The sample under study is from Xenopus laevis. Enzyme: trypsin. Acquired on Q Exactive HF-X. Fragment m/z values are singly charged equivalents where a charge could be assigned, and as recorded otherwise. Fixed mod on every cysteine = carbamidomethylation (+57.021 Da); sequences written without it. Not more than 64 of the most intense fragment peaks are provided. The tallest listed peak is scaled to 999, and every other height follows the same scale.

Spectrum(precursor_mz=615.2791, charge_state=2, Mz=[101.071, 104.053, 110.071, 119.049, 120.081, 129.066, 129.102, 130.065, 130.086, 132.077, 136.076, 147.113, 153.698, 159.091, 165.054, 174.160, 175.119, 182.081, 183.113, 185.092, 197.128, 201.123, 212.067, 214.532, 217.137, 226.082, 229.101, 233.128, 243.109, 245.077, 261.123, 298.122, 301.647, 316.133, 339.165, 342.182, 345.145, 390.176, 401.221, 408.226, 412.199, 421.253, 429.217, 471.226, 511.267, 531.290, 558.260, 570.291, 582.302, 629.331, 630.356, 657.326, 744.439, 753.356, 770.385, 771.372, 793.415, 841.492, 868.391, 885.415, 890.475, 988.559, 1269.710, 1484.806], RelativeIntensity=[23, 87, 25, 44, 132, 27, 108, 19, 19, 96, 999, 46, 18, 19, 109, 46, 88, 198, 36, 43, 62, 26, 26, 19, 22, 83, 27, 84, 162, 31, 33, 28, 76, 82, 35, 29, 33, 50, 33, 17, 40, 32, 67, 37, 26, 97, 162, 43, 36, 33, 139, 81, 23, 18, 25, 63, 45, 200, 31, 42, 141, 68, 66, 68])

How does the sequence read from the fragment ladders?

Neutral mass 1228.544 Da (precursor m/z 615.2791, 2+).

The b-ion series, read from the N-terminus, with a start of 1.007 (one proton):
b2 185.092: +184.085 = maybe P + S; order not shown
b3 316.133: +131.041 = M
b4 429.217: +113.084 = L/I
b5 558.260: +129.043 = E
b6 657.326: +99.066 = V
b7 771.372: +114.046 = N
b8 885.415: +114.043 = N
From the last b ion to the whole peptide (MH+ - H2O): 326.13 = perhaps Y + Y

The steps fix [184.085 Da]MLEVNN[326.13 Da], where a mass stands for residues that they leave open. Leu and Ile weigh the same, so both are written L.

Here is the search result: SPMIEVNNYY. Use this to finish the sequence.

- SP: calculated 184.085, observed 184.085
- YY: calculated 326.127, observed 326.13
Total: 1228.543 Da calculated, 1228.544 Da from the precursor.

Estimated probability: 99%
Peak annotations:
104.053 imm M
136.076 imm Y
182.081 y1
185.092 b2
229.101 internal PM
298.122 b3-H2O
316.133 b3
342.182 internal PMI
345.145 y2
401.221 a4
429.217 b4
471.226 internal PMIE
558.260 b5
629.331 a6
657.326 b6
753.356 b7-H2O
771.372 b7
868.391 b8-NH3
885.415 b8